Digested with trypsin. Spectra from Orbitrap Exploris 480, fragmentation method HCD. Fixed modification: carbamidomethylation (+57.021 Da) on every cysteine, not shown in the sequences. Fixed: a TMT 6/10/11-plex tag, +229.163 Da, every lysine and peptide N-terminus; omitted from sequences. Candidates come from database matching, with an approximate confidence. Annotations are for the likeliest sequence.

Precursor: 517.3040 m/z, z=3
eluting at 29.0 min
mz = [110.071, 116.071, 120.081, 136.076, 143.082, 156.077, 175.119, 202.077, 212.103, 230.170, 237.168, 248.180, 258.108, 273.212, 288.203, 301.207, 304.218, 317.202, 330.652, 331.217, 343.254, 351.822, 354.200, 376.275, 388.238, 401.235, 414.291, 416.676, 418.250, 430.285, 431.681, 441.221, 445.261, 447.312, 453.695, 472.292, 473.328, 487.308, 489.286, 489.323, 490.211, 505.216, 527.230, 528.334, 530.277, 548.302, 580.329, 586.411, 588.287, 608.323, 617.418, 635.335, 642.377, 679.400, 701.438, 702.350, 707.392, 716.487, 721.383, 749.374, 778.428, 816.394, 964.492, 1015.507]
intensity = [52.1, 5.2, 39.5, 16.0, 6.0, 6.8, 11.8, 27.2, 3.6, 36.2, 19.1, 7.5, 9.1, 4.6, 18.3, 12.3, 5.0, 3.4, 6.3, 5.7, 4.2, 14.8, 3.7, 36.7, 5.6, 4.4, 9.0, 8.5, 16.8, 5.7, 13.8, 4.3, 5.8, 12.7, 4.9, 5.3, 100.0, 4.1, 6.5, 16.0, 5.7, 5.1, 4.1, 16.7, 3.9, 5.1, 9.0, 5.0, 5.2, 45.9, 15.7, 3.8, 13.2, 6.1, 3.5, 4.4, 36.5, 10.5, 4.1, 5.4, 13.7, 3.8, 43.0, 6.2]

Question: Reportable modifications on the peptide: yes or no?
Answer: No, there is none to report.

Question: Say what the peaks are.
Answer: 376.28 = y(1) +K, 473.33 = y(2) +P, 237.17 = y(2)++, 586.41 = y(3) +I, 701.44 = y(4) +D, 331.22 = b(1) +T, 388.24 = b(2) +G, 445.26 = b(3) +G, 608.32 = b(4) +Y, 707.39 = b(5) +V, 778.43 = b(6) +A, 964.49 = b(8) +AD, 580.33 = a(4), 679.40 = a(5), 258.11 = internal AAD, 136.08 = immonium Y, 230.17 = tag ion

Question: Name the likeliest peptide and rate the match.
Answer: TGGYVAADIPK
Confidence: high, 99%

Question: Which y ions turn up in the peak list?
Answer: y1, y2, y3 and y4.

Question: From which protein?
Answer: Transporter (AOB46_03040, A0A0N0ZYV5, Chryseobacterium indologenes), residues 292 to 302; the same sequence is also encoded elsewhere (other genes: 5).